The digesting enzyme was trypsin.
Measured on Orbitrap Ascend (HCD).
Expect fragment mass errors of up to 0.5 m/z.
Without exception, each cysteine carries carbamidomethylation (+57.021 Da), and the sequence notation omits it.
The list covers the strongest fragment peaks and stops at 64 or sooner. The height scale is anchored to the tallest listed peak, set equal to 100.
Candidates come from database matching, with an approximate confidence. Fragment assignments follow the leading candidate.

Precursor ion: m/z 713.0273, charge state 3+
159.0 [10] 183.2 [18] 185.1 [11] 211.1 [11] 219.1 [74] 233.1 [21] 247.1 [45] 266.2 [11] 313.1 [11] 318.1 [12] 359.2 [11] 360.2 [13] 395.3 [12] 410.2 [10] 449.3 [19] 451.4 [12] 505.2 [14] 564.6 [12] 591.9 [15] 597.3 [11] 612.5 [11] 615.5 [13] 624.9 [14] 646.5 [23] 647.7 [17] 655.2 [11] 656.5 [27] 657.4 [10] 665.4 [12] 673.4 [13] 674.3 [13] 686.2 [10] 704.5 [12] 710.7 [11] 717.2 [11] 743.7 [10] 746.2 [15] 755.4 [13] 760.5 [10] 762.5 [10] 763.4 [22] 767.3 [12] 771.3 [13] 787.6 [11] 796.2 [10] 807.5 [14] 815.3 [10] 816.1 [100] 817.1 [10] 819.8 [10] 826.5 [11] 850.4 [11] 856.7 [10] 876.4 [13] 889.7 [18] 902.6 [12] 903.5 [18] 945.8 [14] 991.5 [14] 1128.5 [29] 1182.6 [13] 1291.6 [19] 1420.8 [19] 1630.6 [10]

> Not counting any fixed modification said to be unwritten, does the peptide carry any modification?
Yes, modified as follows: a heavy SILAC label on K16.

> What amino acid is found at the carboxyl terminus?
Lysine, symbol K.

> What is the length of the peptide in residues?
Residue count: 16.

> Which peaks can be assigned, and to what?
  159.0 immonium W
  219.1 a2
  247.1 b2
  318.1 y2
  360.2 b3
  449.3 y3
  505.2 b8++
  646.5 y9++
  763.4 y5
  767.3 y11++
  816.1 y12++
  876.4 y6
  889.7 y13++
  991.5 y7
  1128.5 y8
  1291.6 y9
  1420.8 y10

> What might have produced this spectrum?
* FVIFPIEYHDIWQMYK[Label:13C(6)15N(2)], probability 99%

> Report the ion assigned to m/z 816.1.
m/z 816.1 represents y12++, namely the last 12 residues (PIEYHDIWQMYK), charge 2+.

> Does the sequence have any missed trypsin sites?
Zero.

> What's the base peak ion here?
Ion: y12++. m/z: 816.1. Corresponds to the last 12 residues (PIEYHDIWQMYK), charge 2+.

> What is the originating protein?
Ribonucleoside-diphosphate reductase subunit M2 (RRM2, P31350), residues 80 to 95.